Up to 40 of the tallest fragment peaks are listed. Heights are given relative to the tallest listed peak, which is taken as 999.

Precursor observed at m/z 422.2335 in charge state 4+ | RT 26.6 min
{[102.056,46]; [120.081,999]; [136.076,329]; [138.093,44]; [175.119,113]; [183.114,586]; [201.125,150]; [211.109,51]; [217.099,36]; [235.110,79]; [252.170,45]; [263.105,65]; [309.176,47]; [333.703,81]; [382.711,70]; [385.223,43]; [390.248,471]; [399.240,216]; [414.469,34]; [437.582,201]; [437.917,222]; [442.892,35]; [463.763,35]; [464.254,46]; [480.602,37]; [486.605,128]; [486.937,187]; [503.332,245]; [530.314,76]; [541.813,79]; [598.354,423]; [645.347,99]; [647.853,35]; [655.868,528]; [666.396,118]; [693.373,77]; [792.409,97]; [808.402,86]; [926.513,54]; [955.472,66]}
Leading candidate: EVFDLRPYYISKR
Probability correct: 99%
Other candidates: none in contention
Modifications: none; Chemical formula: C79H120N20O21; Share of listed intensity explained: 78%; Bonds covered: 9 of 12; Protein: S-adenosylmethionine synthase (metK, A0A4P6HGM5); Protein positions: 336-348; Precursor neutral mass: 1684.905 Da; Stretches of unproven order: E1-V2, P7-Y8, S11-K12
Annotation: {"y1+": 175.119, "y3+": 390.248, "y4+": 503.332, "y4++": 252.170, "y5+": 666.396, "y5++": 333.703, "y7+": 926.513, "y7++": 463.763, "y8++": 541.813, "y9++": 598.354, "y9+++": 399.240, "y10++": 655.868, "y10+++": 437.582, "y11+++": 486.605, "b2-H2O+": 211.109, "a1+": 102.056, "a2+": 201.125, "internal FD-CO": 235.110, "internal FD": 263.105, "internal DLR": 385.223, "internal LRPY": 530.314, "Imm-F": 120.081, "Imm-Y": 136.076, "y10+++ isotope": 437.917, "y11+++ isotope": 486.937}

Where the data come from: Sample conditions: material: cells; genotype: wild type; treatment: electron donor: ethanol; dose: 20 mM; medium: sulfate basal medium with cobalt and vitamin B12; time: mid-exponential phase. The sample was digested using trypsin. Instrument and fragmentation method: Orbitrap Exploris 480, HCD.